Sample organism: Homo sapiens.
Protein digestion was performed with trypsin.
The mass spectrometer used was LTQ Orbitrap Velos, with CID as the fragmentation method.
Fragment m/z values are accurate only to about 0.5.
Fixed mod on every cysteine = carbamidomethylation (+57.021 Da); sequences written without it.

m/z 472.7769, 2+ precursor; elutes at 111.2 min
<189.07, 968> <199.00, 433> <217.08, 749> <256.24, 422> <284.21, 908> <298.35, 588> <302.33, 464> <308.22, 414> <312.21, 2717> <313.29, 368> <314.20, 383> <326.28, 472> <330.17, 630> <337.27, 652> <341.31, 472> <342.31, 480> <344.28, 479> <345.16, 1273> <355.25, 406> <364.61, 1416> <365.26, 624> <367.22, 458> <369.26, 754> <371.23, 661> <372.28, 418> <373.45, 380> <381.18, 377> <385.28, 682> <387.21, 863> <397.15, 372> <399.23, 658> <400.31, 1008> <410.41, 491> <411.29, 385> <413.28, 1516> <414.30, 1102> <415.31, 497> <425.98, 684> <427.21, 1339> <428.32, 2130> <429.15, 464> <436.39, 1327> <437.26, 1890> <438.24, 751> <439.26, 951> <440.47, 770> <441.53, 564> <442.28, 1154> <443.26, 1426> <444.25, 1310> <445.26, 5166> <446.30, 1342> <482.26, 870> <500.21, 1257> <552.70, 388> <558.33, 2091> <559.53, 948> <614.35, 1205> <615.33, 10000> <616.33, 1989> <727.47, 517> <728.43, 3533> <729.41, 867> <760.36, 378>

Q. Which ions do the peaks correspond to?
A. y3 +FLR[Label:13C(6)15N(4)] 445.26 | y4 +L 558.33 | y5 +G 615.33 | y6 +L 728.43 | y6++ 364.61 | b2 +DT 217.08 | b3 +L 330.17 | b4 +G 387.21 | b5 +L 500.21 | b7 +FL 760.36 | y3-H2O 427.21 | b2-H2O 199.00 | b3-H2O 312.21 | b5-H2O 482.26 | a2 189.07 | y3 isotope 446.30 | y4 isotope 559.53 | y5 isotope 616.33 | y6 isotope 729.41

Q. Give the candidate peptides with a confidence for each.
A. DTLGLFLR[Label:13C(6)15N(4)] (prob. 99%)

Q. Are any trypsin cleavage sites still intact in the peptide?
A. Zero missed sites.

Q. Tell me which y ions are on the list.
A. y3, y4, y5 and y6.

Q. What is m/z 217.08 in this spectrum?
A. m/z 217.08 represents b2, namely the first 2 residues (DT), charge 1+.